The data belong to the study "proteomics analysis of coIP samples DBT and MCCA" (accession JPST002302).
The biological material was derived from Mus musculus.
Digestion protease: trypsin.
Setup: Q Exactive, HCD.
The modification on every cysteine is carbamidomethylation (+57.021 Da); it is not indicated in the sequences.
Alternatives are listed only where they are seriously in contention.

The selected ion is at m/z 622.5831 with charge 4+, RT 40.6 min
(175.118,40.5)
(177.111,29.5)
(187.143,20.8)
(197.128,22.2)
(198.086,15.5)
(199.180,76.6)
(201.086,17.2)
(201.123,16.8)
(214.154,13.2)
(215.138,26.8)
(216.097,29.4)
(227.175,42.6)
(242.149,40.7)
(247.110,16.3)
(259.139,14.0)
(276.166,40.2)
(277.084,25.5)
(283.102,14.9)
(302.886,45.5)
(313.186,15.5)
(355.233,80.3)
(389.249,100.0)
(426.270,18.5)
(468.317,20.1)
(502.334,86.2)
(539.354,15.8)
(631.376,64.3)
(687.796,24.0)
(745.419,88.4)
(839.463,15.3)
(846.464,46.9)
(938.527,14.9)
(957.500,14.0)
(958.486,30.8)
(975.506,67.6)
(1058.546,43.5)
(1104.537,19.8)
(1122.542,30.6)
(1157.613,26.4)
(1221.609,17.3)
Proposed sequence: LIQLAEGNVNTLVM[Oxidation]ETNELLTR (prob. 99%)
Modified residues: oxidation on M14
Formula: C106H183N29O37S
Share of listed intensity explained: 91%
Cleavages seen: 16 of 21
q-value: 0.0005
From protein: Laminin subunit alpha-2 (Lama2, Q60675)
Protein positions: 1628-1649
Organism: Mus musculus
Residues the ladder does not order: E6-N8, N10-L12
Assigned peaks: 175.118 y1; 276.166 y2; 389.249 y3; 502.334 y4; 631.376 y5; 745.419 y6; 846.464 y7; 975.506 y8; 1122.542 y9; 1221.609 y10; 227.175 b2; 355.233 b3; 468.317 b4; 539.354 b5; 839.463 b8; 938.527 b9; 259.139 y2-NH3; 957.500 y8-H2O; 958.486 y8-NH3; 1058.546 y9-CH4SO; 1104.537 y9-H2O; 1157.613 y10-CH4SO; 199.180 a2; 187.143 internal TL-CO; 197.128 internal TL-H2O; 198.086 internal NT-H2O; 201.086 internal AE; 214.154 internal IQ-CO; 215.138 internal TL; 216.097 internal NT; 242.149 internal IQ; 247.110 internal VM[Oxidation]; 277.084 internal M[Oxidation]E; 313.186 internal QLA; 426.270 internal IQLA